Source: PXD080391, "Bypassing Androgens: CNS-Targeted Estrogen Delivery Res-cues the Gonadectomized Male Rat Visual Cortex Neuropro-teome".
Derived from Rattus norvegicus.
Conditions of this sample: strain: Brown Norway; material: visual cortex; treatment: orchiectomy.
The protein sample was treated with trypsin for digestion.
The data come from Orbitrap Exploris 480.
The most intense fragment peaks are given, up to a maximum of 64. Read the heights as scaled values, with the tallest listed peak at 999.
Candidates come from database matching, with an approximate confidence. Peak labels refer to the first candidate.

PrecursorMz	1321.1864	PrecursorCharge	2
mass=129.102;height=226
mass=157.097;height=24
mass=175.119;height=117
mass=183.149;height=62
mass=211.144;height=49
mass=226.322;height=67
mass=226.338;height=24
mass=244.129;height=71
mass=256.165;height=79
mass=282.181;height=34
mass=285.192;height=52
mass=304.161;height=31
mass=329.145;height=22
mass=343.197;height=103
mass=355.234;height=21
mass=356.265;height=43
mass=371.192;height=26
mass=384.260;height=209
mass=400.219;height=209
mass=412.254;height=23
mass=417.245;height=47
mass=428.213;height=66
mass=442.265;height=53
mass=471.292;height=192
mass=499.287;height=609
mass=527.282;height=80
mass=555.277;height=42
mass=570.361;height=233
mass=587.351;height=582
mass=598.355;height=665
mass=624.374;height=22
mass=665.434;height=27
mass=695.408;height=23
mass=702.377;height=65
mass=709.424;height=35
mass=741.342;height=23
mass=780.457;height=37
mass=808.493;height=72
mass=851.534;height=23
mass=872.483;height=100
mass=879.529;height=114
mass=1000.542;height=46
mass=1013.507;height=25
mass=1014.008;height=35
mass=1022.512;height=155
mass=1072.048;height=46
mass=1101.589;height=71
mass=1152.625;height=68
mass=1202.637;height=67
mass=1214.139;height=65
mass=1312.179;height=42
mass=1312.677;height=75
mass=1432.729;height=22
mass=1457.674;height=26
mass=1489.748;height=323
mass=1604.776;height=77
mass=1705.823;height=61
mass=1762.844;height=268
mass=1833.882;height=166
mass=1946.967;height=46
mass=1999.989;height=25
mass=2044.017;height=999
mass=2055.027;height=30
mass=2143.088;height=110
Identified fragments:
  2044.02 y20
  598.36 b6
  499.29 b5
  587.35 y5
  1489.75 y14
  1762.84 y17
  570.36 a6
  129.10 GV-28 internal
  384.26 KGVV internal
  400.22 b4
  471.29 a5
  1833.88 y18
  1022.51 y20^2
  175.12 y1
  879.53 b9
  2143.09 y21
  343.20 b3
  872.48 y8
  256.17 GVV internal
  1604.78 y15
  1312.68 precursor-17^2
  808.49 b8
  244.13 DK internal
  1101.59 y10
  1152.63 b12
  1202.64 y11
  702.38 y6
  1214.14 y24^2
  183.15 PL-28 internal
  1705.82 y16
  285.19 KGV internal
  211.14 PL internal
  417.25 y3
  1946.97 y19
  1072.05 y21^2
  1000.54 y9
  555.28 PLAGTD internal
  1312.18 precursor-18^2
  1014.01 y20-17^2
  282.18 PLA internal
  304.16 y2
  2055.03 b21
  1013.51 y20-18^2
  157.10 GV internal
  695.41 b7
  851.53 a9
  1432.73 y13
Candidate: VDKGVVPLAGTDGETTTQGLDGLLER [99%]
Modifications: none
Chemical formula: C112H189N31O42
Calculated mass: 2640.3606 Da
Precursor error: -0.9 ppm
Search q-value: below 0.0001
Protein match: Fructose-bisphosphate aldolase C (Aldoc, P09117)
Protein positions: 109-134
Organism: Rattus norvegicus
Order not fixed by the main ion series: V1-D2, E14-T15, G19-L20, G22-L23